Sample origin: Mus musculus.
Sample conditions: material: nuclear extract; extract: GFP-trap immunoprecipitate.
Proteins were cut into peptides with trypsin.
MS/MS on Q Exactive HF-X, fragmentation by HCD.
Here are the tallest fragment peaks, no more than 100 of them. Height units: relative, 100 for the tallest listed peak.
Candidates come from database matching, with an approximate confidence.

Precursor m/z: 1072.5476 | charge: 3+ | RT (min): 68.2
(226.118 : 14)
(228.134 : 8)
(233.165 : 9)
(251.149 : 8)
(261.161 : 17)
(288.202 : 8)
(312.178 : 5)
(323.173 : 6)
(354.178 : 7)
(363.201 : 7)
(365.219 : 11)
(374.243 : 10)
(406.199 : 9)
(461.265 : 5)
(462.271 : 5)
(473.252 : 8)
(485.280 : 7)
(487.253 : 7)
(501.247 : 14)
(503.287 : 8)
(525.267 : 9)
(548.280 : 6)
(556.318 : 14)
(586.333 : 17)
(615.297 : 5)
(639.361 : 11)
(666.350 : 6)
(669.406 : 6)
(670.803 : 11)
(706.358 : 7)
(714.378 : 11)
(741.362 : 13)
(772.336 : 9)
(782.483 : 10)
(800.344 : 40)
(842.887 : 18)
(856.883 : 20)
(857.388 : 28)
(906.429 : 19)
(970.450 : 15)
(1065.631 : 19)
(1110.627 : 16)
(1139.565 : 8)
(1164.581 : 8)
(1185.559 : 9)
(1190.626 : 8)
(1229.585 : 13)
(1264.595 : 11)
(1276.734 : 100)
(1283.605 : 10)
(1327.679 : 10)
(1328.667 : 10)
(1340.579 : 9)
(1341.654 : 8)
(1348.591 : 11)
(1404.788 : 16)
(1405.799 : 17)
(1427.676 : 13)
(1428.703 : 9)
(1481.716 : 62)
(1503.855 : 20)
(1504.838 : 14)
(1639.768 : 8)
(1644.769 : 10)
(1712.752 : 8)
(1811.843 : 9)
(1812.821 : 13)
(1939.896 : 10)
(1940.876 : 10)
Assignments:
m/z 288.202: y2 +IR
m/z 556.318: y5 +GNP
m/z 669.406: y6 +I
m/z 782.483: y7 +L
m/z 1065.631: y10 +PSV
m/z 1276.734: y12 +PN
m/z 1404.788: y13 +Q
m/z 1503.855: y14 +V
m/z 501.247: b4
m/z 1340.579: b11
m/z 670.803: b11(2+)
m/z 800.344: b14(2+) +SDG
m/z 1712.752: b15 +I
m/z 856.883: b15(2+)
m/z 1811.843: b16 +V
m/z 906.429: b16(2+)
m/z 1939.896: b17 +Q
m/z 970.450: b17(2+)
m/z 473.252: a4
m/z 857.388: b15(2+) 13C
m/z 1405.799: y13 13C
Call: SLYHPQSDHFQSDGIVQPNPSVLIGNPIR - 90%
Formula: C143H219N41O44
Calculated mass: 3214.6160 Da
Protein match: Probable helicase with zinc finger domain (Helz, Q6DFV5)
Protein positions: 1132-1160
Organism: Mus musculus
Observed mass: 3214.621 Da